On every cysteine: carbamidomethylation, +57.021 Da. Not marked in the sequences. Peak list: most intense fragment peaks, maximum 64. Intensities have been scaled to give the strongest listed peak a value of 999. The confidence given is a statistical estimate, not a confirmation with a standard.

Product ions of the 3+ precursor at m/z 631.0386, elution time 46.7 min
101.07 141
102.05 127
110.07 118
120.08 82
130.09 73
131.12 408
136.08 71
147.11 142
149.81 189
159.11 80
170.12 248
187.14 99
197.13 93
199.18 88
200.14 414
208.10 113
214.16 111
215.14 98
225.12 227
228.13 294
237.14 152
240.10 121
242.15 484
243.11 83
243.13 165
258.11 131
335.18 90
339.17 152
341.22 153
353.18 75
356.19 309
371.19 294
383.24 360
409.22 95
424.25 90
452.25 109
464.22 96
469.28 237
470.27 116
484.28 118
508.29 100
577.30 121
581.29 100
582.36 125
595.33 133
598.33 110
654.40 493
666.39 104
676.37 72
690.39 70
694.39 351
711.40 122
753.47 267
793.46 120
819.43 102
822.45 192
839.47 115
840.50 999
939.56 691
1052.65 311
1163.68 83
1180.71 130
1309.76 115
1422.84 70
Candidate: LQNILEQIVSVGK[+86.0368]HVK
Chance of being right: 85%
Alternative assignments: none of these (confidence 15%)
Chemical formula: C85H147N23O25 | Share of listed intensity explained: 76% | Measured neutral mass: 1890.094 Da | Order not shown by the fragments: L1-Q2, G12-K13, H14-V15
Peaks accounted for: 147.11 (y1) | 383.24 (y3) | 654.40 (y5) | 753.47 (y6) | 840.50 (y7) | 939.56 (y8) | 1052.65 (y9) | 1180.71 (y10) | 1309.76 (y11) | 1422.84 (y12) | 242.15 (b2) | 356.19 (b3) | 469.28 (b4) | 582.36 (b5) | 711.40 (b6) | 839.47 (b7) | 130.09 (y1-NH3) | 1163.68 (y10-NH3) | 225.12 (b2-NH3) | 339.17 (b3-NH3) | 452.25 (b4-NH3) | 694.39 (b6-NH3) | 822.45 (b7-NH3) | 214.16 (a2) | 200.14 (internal-NI-CO) | 215.14 (internal-LE-CO) | 228.13 (internal-NI) | 237.14 (internal-HV) | 240.10 (internal-EQ-H2O) | 243.11 (internal-QN) | 243.13 (internal-LE) | 258.11 (internal-EQ) | 341.22 (internal-NIL) | 353.18 (internal-LEQ-H2O) | 371.19 (internal-LEQ) | 409.22 (internal-GK[+86.0368]H) | 484.28 (internal-ILEQ) | 508.29 (internal-VGK[+86.0368]H) | 101.07 (immonium Q) | 102.05 (immonium E) | 110.07 (immonium H)

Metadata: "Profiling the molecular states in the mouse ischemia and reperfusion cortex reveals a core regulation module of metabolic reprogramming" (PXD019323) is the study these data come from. Origin (species): Mus musculus. Cleavage enzyme: trypsin. These are HCD spectra acquired on Q Exactive Plus.